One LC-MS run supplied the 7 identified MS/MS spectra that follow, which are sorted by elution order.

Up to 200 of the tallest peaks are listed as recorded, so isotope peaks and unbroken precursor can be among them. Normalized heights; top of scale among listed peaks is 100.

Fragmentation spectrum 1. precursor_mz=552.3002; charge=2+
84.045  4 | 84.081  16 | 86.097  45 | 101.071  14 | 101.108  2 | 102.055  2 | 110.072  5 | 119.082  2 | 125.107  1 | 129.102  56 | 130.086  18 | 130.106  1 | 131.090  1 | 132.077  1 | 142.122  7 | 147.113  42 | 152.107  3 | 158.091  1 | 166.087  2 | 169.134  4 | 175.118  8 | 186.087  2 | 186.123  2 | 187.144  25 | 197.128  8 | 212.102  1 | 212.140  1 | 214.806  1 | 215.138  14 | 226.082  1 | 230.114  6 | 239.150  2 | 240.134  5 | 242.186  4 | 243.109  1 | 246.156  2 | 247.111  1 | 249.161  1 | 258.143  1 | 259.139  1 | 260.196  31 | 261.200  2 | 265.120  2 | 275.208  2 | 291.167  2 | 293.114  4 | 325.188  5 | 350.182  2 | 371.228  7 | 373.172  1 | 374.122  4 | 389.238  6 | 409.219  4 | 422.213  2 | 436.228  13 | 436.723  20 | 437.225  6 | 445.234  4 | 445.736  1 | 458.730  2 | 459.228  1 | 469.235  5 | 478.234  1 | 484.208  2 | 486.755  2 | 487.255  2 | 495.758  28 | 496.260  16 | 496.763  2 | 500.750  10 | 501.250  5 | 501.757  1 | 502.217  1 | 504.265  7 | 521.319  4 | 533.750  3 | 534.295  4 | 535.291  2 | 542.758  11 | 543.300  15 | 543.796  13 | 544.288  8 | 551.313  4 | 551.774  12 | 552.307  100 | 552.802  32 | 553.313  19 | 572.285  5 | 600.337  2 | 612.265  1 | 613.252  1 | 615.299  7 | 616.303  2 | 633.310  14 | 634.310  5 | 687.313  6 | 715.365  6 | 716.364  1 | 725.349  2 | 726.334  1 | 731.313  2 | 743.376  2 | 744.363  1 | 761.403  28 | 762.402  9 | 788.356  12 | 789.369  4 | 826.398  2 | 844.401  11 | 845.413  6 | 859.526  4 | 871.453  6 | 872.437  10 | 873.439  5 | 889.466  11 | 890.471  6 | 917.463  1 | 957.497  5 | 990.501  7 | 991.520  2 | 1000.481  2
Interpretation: LTQKEDELK [0.99]
Fragment matches: 147.113 is y1, 260.196 is y2, 389.238 is y3, 504.265 is y4, 633.310 is y5, 761.403 is y6, 889.466 is y7, 445.234 is y7++, 990.501 is y8, 495.758 is y8++, 215.138 is b2, 600.337 is b5, 715.365 is b6, 844.401 is b7, 957.497 is b8, 129.102 is y1-H2O, 130.086 is y1-NH3, 242.186 is y2-H2O, 371.228 is y3-H2O, 615.299 is y5-H2O, 871.453 is y7-H2O, 872.437 is y7-NH3, 436.228 is y7-H2O++, 436.723 is y7-NH3++, 486.755 is y8-H2O++, 197.128 is b2-H2O, 325.188 is b3-H2O, 826.398 is b7-H2O, 187.144 is a2, 543.300 is p-H2O++, 212.102 is internal-TQ-H2O, 230.114 is internal-TQ, 240.134 is internal-KE-H2O, 258.143 is internal-KE, 373.172 is internal-KED, 374.122 is internal-EDE, 502.217 is internal-KEDE, 84.045 is imm(E-H2O), 84.081 is imm(K-NH3), 86.097 is imm(L/I), 101.071 is imm(Q), 101.108 is imm(K), 102.055 is imm(E), 130.106 is y1-H2O isotope, 131.090 is y1-NH3 isotope, 261.200 is y2 isotope, 437.225 is y7-NH3++ isotope, 445.736 is y7++ isotope, 487.255 is y8-H2O++ isotope, 496.260 is y8++ isotope, 496.763 is y8++ 2nd isotope, 616.303 is y5-H2O isotope, 634.310 is y5 isotope, 716.364 is b6 isotope, 762.402 is y6 isotope, 873.439 is y7-NH3 isotope, 890.471 is y7 isotope

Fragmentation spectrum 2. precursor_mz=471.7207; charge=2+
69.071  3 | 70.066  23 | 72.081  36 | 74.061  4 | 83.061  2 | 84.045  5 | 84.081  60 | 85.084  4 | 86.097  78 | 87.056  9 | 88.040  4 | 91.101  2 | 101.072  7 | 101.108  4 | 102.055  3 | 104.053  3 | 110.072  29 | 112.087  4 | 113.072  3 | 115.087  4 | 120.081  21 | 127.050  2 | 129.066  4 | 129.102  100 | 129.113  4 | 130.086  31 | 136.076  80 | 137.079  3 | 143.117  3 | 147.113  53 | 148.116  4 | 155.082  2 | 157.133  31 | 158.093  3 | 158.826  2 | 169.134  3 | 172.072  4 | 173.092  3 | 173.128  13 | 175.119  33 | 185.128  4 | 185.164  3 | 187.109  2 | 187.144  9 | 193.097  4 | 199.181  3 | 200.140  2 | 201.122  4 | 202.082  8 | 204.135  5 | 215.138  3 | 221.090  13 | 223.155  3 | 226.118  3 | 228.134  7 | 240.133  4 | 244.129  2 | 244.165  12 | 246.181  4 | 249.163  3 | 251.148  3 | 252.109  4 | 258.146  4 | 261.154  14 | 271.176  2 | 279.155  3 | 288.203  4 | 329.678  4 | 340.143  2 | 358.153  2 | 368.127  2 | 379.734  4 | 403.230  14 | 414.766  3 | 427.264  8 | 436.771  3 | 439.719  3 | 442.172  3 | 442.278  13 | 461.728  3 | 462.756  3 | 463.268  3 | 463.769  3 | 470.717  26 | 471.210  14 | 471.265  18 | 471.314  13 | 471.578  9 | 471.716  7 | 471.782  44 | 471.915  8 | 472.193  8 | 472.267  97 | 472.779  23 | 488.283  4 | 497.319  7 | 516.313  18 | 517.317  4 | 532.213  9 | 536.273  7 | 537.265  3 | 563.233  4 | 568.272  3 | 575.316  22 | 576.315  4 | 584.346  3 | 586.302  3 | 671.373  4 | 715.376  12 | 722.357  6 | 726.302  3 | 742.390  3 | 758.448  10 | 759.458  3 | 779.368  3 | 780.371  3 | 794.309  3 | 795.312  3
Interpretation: YGM[Oxidation]SGGIGGK [0.99]
Fragment matches: 147.113 is y1, 204.135 is y2, 261.154 is y3, 488.283 is y6, 575.316 is y7, 722.357 is y8, 779.368 is y9, 221.090 is b2, 368.127 is b3, 129.102 is y1-H2O, 130.086 is y1-NH3, 187.109 is y2-NH3, 244.129 is y3-NH3, 279.155 is y7-H2O++, 715.376 is y9-CH4SO, 193.097 is a2, 439.719 is p-CH4SO++, 202.082 is internal-SGG, 228.134 is internal-GGI, 84.081 is imm(K-NH3), 86.097 is imm(L/I), 101.108 is imm(K), 104.053 is imm(M), 136.076 is imm(Y), 85.084 is imm(K-NH3) isotope, 137.079 is imm(Y) isotope, 148.116 is y1 isotope, 576.315 is y7 isotope, 780.371 is y9 isotope

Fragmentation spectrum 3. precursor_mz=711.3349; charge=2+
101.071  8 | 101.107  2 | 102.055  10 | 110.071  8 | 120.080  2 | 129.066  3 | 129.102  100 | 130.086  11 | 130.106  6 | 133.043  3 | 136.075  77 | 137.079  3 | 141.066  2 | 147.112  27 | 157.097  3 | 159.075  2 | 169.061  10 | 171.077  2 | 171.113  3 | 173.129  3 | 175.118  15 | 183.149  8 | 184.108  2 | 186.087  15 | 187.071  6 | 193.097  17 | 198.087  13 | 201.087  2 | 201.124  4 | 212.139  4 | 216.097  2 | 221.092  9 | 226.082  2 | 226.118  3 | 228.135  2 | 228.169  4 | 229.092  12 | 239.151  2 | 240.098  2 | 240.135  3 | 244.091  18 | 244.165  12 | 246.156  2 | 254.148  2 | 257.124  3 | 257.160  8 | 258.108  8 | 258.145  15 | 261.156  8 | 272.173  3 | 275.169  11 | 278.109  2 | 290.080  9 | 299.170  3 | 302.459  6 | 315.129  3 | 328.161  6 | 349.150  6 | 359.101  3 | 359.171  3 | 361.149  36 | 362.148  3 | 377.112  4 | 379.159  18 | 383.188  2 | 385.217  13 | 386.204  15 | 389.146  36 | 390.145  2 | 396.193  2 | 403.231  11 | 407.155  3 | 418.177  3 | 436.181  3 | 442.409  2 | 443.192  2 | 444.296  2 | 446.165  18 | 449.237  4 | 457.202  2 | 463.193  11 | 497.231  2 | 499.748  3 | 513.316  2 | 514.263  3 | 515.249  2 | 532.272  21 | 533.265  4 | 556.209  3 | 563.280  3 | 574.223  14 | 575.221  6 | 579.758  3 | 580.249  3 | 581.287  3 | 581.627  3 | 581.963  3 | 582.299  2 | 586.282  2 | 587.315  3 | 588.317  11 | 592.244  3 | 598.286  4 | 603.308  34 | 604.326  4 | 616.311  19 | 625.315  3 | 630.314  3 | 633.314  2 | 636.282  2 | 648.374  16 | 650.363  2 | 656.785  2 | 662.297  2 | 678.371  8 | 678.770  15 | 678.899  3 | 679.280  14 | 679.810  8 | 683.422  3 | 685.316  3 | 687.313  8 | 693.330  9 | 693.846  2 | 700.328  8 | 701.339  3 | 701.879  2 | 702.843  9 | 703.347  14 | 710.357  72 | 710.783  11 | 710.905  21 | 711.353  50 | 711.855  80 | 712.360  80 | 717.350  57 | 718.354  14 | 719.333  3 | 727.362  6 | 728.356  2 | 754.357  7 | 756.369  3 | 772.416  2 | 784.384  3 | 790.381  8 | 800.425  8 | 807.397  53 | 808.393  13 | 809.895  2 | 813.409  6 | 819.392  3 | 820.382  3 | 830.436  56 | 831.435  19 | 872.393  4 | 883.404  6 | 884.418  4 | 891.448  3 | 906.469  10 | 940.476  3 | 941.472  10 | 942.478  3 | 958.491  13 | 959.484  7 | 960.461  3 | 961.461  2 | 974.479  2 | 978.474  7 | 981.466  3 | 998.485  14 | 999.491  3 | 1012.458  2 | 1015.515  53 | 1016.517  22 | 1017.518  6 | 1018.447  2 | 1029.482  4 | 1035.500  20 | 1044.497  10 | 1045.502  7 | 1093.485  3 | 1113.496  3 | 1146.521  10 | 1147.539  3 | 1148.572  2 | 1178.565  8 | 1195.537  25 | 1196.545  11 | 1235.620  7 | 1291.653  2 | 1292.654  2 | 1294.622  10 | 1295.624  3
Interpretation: EGGYGQLNAEQQK [0.99]
Fragment matches: 147.112 is y1, 275.169 is y2, 403.231 is y3, 532.272 is y4, 603.308 is y5, 717.350 is y6, 830.436 is y7, 958.491 is y8, 1015.515 is y9, 1178.565 is y10, 187.071 is b2, 244.091 is b3, 407.155 is b4, 129.102 is y1-H2O, 130.086 is y1-NH3, 257.160 is y2-H2O, 258.145 is y2-NH3, 385.217 is y3-H2O, 386.204 is y3-NH3, 514.263 is y4-H2O, 515.249 is y4-NH3, 586.282 is y5-NH3, 700.328 is y6-NH3, 813.409 is y7-NH3, 940.476 is y8-H2O, 941.472 is y8-NH3, 998.485 is y9-NH3, 499.748 is y9-NH3++, 581.287 is y10-NH3++, 169.061 is b2-H2O, 226.082 is b3-H2O, 389.146 is b4-H2O, 446.165 is b5-H2O, 574.223 is b6-H2O, 687.313 is b7-H2O, 872.393 is b9-H2O, 102.055 is a1, 159.075 is a2, 216.097 is a3, 379.159 is a4, 186.087 is internal-GQ, 193.097 is internal-GY-CO, 201.087 is internal-AE, 221.092 is internal-GY, 228.135 is internal-LN, 240.098 is internal-EQ-H2O, 257.124 is internal-QQ, 258.108 is internal-EQ, 299.170 is internal-GQL, 315.129 is internal-NAE, 349.150 is internal-YGQ, 457.202 is internal-AEQQ, 101.071 is imm(Q), 101.107 is imm(K), 136.075 is imm(Y), 130.106 is y1-H2O isotope, 137.079 is imm(Y) isotope, 575.221 is b6-H2O isotope, 718.354 is y6 isotope, 831.435 is y7 isotope, 942.478 is y8-NH3 isotope, 999.491 is y9-NH3 isotope, 1016.517 is y9 isotope, 1017.518 is y9 2nd isotope
Probable second peptide in the scan: KVC[Carbamidomethyl]EVPFNSTNK/2 at m/z 711.86, with 228.169 is b2, 261.156 is y2, 449.237 is y4, 563.280 is y5, 616.311 is b5, 807.397 is y7, 906.469 is y8, 974.479 is b8, 1195.537 is y10

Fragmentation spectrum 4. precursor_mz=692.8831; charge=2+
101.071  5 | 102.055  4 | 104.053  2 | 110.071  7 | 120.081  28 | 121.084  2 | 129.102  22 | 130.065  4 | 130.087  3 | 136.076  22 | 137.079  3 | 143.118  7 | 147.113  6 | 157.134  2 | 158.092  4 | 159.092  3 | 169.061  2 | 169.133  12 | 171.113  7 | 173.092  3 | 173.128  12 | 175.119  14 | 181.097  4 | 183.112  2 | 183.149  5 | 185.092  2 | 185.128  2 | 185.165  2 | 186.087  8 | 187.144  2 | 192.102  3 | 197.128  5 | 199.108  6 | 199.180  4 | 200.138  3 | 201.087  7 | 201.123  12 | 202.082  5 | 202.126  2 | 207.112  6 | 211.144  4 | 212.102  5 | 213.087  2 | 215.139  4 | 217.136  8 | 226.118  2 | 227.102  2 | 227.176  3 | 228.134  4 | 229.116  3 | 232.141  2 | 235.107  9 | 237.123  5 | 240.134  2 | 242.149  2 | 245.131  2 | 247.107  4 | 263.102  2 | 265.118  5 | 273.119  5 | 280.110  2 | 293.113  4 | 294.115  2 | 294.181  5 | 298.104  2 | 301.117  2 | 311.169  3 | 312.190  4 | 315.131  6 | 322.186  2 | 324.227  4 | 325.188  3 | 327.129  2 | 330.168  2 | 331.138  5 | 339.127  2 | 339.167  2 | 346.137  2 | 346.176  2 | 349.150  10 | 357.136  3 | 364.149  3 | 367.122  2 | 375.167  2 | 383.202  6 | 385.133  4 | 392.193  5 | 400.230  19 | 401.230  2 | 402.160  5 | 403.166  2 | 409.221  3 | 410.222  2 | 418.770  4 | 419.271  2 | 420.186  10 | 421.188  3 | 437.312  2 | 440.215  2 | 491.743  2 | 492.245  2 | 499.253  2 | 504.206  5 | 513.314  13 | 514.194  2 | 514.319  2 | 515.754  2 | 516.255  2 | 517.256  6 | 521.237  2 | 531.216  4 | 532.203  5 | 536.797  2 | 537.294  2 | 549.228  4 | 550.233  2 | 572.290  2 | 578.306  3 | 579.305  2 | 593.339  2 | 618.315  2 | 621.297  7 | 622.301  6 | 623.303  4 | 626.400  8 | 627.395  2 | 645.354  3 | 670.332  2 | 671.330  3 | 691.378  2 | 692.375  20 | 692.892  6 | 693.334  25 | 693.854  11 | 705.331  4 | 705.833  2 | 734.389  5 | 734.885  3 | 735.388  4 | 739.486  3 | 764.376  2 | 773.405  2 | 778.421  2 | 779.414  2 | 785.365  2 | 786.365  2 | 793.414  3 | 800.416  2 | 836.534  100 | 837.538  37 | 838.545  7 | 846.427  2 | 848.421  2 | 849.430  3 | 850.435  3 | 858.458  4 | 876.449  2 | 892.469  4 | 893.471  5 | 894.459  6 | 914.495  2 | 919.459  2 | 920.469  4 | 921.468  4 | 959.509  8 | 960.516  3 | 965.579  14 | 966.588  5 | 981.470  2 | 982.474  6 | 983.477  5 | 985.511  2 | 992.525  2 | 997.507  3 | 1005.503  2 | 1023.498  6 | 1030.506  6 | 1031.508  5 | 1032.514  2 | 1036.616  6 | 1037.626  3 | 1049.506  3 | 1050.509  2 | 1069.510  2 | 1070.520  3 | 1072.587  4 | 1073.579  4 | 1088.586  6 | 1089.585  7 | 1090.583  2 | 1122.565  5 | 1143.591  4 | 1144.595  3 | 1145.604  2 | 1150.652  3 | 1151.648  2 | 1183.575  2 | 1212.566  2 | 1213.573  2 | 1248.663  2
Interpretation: FSNAEPIILPQR [0.99]
Fragment matches: 175.119 is y1, 400.230 is y3, 513.314 is y4, 626.400 is y5, 739.486 is y6, 836.534 is y7, 418.770 is y7++, 965.579 is y8, 1036.616 is y9, 1150.652 is y10, 235.107 is b2, 349.150 is b3, 420.186 is b4, 549.228 is b5, 158.092 is y1-NH3, 383.202 is y3-NH3, 331.138 is b3-H2O, 531.216 is b5-H2O, 532.203 is b5-NH3, 207.112 is a2, 392.193 is a4, 521.237 is a5, 273.119 is internal-SNA, 315.131 is internal-NAE, 324.227 is internal-PII, 402.160 is internal-SNAE, 437.312 is internal-PIIL, 101.071 is imm(Q), 102.055 is imm(E), 120.081 is imm(F), 121.084 is imm(F) isotope, 401.230 is y3 isotope, 403.166 is internal-SNAE isotope, 419.271 is y7++ isotope, 421.188 is b4 isotope, 514.319 is y4 isotope, 550.233 is b5 isotope, 837.538 is y7 isotope, 838.545 is y7 2nd isotope, 966.588 is y8 isotope, 1037.626 is y9 isotope, 1151.648 is y10 isotope
Probable second peptide in the scan: YTVETTMSLVDK/2 at m/z 693.84, with 147.113 is y1, 265.118 is b2, 793.414 is y7, 894.459 is y8, 1023.498 is y9, 1122.565 is y10

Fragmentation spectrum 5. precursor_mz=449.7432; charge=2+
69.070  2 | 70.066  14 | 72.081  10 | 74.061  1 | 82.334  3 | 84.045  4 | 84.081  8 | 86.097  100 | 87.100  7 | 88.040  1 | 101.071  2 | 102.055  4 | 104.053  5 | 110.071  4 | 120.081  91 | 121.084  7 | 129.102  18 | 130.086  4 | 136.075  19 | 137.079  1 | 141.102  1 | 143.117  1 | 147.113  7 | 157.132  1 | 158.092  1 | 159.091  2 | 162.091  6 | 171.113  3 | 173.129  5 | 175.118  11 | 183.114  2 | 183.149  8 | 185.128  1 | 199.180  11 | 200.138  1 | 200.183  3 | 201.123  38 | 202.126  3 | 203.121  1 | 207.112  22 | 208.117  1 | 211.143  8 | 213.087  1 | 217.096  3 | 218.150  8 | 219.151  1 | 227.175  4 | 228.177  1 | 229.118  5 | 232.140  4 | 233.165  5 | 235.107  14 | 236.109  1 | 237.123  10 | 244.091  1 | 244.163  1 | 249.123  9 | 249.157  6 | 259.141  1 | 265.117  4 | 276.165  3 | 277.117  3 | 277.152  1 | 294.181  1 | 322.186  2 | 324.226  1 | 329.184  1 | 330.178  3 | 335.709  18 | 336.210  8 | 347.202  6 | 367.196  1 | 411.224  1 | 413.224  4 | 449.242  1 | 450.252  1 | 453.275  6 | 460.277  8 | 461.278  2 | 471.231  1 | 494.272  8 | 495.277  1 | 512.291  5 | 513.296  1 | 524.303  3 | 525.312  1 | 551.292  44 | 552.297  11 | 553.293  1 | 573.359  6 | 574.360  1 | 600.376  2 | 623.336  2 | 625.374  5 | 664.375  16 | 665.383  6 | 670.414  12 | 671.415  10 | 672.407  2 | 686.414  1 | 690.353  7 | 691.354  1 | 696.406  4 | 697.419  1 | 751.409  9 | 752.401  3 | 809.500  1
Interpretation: FSIGFATR [0.99]
Fragment matches: 175.118 is y1, 276.165 is y2, 347.202 is y3, 494.272 is y4, 551.292 is y5, 664.375 is y6, 751.409 is y7, 235.107 is b2, 158.092 is y1-NH3, 259.141 is y2-NH3, 217.096 is b2-H2O, 330.178 is b3-H2O, 207.112 is a2, 143.117 is internal-IG-CO, 171.113 is internal-IG, 173.129 is internal-SI-CO, 183.114 is internal-SI-H2O, 201.123 is internal-SI, 74.061 is imm(T), 86.097 is imm(L/I), 120.081 is imm(F), 87.100 is imm(L/I) isotope, 121.084 is imm(F) isotope, 202.126 is internal-SI isotope, 208.117 is a2 isotope, 236.109 is b2 isotope, 495.277 is y4 isotope, 552.297 is y5 isotope, 665.383 is y6 isotope

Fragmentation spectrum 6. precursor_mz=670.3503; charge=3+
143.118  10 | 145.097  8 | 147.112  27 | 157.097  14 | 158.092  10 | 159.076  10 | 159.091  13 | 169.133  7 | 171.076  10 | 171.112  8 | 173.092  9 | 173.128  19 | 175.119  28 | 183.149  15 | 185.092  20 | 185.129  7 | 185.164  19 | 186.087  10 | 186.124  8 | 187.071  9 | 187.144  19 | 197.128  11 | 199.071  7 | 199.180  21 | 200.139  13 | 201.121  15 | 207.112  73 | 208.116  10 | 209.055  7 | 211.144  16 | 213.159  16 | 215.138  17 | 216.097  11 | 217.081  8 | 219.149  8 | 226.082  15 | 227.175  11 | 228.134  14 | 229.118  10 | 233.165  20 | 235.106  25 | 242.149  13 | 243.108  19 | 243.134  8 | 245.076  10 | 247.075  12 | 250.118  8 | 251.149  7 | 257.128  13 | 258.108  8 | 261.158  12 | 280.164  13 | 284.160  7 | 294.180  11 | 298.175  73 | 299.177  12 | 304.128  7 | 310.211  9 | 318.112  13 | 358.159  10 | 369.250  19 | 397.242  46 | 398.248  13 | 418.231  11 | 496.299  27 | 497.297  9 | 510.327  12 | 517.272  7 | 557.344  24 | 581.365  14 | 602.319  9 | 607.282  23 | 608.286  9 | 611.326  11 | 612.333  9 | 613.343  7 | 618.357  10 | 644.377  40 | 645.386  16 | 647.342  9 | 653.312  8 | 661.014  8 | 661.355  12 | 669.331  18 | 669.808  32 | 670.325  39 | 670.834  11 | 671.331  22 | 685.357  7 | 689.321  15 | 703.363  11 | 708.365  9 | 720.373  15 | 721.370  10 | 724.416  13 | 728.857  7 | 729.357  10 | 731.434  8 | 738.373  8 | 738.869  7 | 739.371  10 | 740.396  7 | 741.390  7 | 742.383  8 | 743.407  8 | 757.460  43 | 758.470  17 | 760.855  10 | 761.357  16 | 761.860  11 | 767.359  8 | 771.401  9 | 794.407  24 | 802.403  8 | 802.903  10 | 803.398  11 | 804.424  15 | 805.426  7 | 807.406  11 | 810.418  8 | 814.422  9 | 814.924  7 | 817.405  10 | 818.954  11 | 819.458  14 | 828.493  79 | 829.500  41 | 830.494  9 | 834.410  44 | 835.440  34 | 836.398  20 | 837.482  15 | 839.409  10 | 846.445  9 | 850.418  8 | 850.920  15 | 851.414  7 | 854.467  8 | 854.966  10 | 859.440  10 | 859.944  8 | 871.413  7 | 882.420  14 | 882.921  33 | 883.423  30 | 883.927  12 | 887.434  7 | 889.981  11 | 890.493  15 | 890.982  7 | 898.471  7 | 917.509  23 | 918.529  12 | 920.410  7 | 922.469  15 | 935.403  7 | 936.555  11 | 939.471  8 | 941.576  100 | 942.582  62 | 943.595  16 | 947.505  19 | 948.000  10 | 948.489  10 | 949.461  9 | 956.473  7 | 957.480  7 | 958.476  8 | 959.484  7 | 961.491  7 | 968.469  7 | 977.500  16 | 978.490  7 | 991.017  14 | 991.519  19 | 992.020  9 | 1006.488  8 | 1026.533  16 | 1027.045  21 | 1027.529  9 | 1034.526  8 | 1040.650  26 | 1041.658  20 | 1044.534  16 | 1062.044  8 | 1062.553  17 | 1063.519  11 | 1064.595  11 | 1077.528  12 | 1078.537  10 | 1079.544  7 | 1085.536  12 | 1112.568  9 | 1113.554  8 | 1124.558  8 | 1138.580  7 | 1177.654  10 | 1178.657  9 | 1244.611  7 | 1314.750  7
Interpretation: GKLTAFIDESINLC[Carbamidomethyl]NSVK [0.90]
Fragment matches: 147.112 is y1, 607.282 is y5, 720.373 is y6, 834.410 is y7, 947.505 is y8, 1034.526 is y9, 186.124 is b2, 618.357 is b6, 731.434 is b7, 1062.553 is b10, 882.420 is b16++, 761.357 is y13-NH3++, 958.476 is b9-NH3, 1044.534 is b10-H2O, 608.286 is y5 isotope, 761.860 is y13-NH3++ isotope, 959.484 is b9-NH3 isotope

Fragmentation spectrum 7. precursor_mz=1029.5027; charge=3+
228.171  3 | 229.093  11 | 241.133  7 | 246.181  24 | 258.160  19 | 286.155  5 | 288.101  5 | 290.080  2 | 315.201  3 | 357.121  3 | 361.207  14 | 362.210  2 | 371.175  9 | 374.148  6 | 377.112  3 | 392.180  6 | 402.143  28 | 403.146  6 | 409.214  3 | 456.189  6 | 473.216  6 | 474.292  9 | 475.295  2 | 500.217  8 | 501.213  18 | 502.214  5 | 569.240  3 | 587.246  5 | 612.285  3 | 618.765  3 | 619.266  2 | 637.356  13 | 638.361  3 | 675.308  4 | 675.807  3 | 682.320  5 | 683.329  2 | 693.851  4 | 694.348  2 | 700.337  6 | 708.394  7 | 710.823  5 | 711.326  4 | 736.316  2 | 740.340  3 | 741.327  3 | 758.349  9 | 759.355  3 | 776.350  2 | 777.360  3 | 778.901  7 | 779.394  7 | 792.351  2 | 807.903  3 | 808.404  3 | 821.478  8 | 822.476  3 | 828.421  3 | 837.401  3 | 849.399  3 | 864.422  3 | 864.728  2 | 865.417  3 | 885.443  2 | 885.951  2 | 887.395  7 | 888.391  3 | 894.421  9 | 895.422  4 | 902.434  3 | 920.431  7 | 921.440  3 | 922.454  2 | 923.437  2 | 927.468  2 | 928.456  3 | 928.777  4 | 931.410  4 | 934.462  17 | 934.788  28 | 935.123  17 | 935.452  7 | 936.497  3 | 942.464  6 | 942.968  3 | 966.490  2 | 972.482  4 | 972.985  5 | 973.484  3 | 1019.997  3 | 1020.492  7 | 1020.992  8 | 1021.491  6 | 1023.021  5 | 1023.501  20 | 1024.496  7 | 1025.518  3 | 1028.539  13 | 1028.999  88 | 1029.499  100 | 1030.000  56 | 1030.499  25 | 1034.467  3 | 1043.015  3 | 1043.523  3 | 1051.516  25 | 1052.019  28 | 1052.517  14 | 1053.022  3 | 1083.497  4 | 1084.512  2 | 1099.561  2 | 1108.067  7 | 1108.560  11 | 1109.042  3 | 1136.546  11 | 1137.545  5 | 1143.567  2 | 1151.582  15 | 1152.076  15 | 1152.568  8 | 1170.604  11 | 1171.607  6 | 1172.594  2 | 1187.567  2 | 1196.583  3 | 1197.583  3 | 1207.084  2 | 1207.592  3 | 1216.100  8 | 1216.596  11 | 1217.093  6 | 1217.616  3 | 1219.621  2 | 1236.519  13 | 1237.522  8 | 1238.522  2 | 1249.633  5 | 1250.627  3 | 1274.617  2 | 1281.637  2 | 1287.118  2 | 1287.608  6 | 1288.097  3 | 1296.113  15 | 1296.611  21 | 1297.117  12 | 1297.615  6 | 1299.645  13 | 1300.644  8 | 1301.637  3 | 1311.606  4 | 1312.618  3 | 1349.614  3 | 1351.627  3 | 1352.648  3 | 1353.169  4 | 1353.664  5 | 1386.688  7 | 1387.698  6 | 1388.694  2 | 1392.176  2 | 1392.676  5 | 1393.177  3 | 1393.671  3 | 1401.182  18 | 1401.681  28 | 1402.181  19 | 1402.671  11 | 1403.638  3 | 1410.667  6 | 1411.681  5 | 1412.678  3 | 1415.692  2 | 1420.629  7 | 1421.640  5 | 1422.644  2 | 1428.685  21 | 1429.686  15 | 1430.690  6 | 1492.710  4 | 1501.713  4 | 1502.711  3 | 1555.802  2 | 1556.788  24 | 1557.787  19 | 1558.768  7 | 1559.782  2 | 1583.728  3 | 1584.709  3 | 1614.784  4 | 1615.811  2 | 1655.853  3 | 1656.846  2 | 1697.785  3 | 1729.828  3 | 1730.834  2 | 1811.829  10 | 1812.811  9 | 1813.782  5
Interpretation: WVPLC[Carbamidomethyl]ESIGTTIDIDHLIEGHQYSFR [0.99]
Fragment matches: 409.214 is y3, 700.337 is y5, 837.401 is y6, 894.421 is y7, 1136.546 is y9, 1249.633 is y10, 1386.688 is y11, 693.851 is y11++, 1501.713 is y12, 1614.784 is y13, 807.903 is y13++, 1729.828 is y14, 865.417 is y14++, 972.482 is y16++, 1023.021 is y17++, 1051.516 is y18++, 1108.067 is y19++, 1151.582 is y20++, 1216.100 is y21++, 1296.113 is y22++, 1352.648 is y23++, 1401.182 is y24++, 934.462 is y24+++, 286.155 is b2, 1143.567 is b10, 682.320 is y5-H2O, 1043.015 is y18-NH3++, 1099.561 is y19-NH3++, 1207.084 is y21-H2O++, 1287.118 is y22-H2O++, 1287.608 is y22-NH3++, 1392.176 is y24-H2O++, 1392.676 is y24-NH3++, 258.160 is a2, 1023.501 is p-H2O+++, 1029.499 is p+++, 371.175 is internal-PLC[Carbamidomethyl], 377.112 is internal-C[Carbamidomethyl]ES, 500.217 is internal-PLC[Carbamidomethyl]E, 587.246 is internal-PLC[Carbamidomethyl]ES, 683.329 is y5-H2O isotope, 694.348 is y11++ isotope, 808.404 is y13++ isotope, 895.422 is y7 isotope, 972.985 is y16++ isotope, 973.484 is y16++ 2nd isotope, 1043.523 is y18-NH3++ isotope, 1052.019 is y18++ isotope, 1052.517 is y18++ 2nd isotope, 1053.022 is y18++ 3rd isotope, 1108.560 is y19++ isotope, 1137.545 is y9 isotope, 1152.076 is y20++ isotope, 1152.568 is y20++ 2nd isotope, 1207.592 is y21-H2O++ isotope, 1216.596 is y21++ isotope, 1217.093 is y21++ 2nd isotope, 1250.627 is y10 isotope, 1296.611 is y22++ isotope, 1297.117 is y22++ 2nd isotope, 1297.615 is y22++ 3rd isotope, 1387.698 is y11 isotope, 1388.694 is y11 2nd isotope, 1393.177 is y24-NH3++ isotope, 1393.671 is y24-NH3++ 2nd isotope, 1401.681 is y24++ isotope, 1402.181 is y24++ 2nd isotope, 1502.711 is y12 isotope, 1730.834 is y14 isotope

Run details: The sample analysed here came from Nasonia vitripennis. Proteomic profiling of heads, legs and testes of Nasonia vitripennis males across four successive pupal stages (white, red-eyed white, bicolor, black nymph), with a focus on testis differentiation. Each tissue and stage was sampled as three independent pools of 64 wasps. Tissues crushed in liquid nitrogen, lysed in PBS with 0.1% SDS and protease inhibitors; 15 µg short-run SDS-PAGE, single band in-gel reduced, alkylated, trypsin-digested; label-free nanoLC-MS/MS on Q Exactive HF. Enzyme: trypsin. Instrument of acquisition: Q Exactive HF.